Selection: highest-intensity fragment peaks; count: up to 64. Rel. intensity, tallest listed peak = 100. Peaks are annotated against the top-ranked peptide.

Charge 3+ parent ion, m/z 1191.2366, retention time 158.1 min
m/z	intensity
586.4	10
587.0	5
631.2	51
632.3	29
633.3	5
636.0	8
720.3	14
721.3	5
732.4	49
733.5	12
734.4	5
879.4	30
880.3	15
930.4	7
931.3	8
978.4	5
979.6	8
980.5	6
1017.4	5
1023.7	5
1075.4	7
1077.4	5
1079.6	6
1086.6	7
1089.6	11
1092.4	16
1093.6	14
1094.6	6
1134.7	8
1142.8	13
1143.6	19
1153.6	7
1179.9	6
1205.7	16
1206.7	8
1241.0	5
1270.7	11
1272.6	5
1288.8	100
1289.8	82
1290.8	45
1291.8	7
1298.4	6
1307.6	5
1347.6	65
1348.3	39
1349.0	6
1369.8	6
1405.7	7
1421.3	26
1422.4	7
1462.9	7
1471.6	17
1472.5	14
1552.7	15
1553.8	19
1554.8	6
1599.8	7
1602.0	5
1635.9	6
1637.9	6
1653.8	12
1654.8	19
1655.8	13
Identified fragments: 631.2 is y5 | 720.3 is b4 | 721.3 is b4 13C | 732.4 is y6 | 733.5 is y6 13C | 879.4 is y7 | 880.3 is y7 13C | 930.4 is b6 | 1017.4 is b7 | 1092.4 is y9 | 1093.6 is y9 13C | 1142.8 is y19++ | 1205.7 is y10 | 1206.7 is y10 13C | 1270.7 is b10-H2O | 1288.8 is b10 | 1289.8 is b10 13C | 1347.6 is b22++ | 1471.6 is b24++ | 1599.8 is b13
Best hit: (tmt)-AC(cam)MQPLSATVPDVSEDC(cam)LYLNVFTPTEER (probable, 90%)
Modifications: a TMT 6/10/11-plex tag on the N-terminus, carbamidomethylation on C2 and carbamidomethylation on C17
Molecular formula: C151[13C]4H244N37[15N]O52S3
Monoisotopic mass: 3570.6883 Da
Precursor mass error: -0.1 ppm
Bonds covered: 10 of 28
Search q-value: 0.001
From protein: Carboxylesterase family protein (PAPYR_9605, A0ABQ8U7Z7)
Species: Paratrimastix pyriformis
Precursor neutral mass: 3570.688 Da

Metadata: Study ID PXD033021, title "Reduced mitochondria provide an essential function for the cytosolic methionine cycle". Origin (species): Paratrimastix pyriformis. Sample details: material: cells; tmt channels: differential centrifugation subcellular fractions (LOPIT). Enzyme used for proteolysis: trypsin. Fragmentation was carried out by CID, with Orbitrap Fusion as the instrument. The fragment scans are low resolution (about ±0.5 m/z).